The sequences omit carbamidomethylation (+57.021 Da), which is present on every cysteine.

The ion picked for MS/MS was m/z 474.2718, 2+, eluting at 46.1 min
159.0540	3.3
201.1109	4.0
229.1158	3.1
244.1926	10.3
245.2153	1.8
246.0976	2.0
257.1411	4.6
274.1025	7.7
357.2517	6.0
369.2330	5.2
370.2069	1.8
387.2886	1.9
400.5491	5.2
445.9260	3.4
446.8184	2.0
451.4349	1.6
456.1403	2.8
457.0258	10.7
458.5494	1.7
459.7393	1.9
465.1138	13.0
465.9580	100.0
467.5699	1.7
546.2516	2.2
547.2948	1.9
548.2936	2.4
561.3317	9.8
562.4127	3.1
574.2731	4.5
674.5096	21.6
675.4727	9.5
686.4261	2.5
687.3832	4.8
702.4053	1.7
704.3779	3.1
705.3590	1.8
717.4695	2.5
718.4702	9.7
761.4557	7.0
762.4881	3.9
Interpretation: WSLGFIPK
Match probability: 0.90
Next best: none
Error: +1.5 ppm; Bonds covered: 4 of 7; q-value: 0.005; Precursor neutral mass: 946.529 Da; Peptide ends: one end was not made by the enzyme; Order not fixed by the main ion series: S2-L3, G4-F5, P7-K8
Identified fragments: 357.2517 = y(3), 561.3317 = y(5), 704.3779 = b(6), 761.4557 = y(7)

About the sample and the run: Sample conditions: run type: standard; material: synthetic tryptic peptide pool. Acquired on Orbitrap Fusion ETD with CID. The sample consists of synthetic peptides.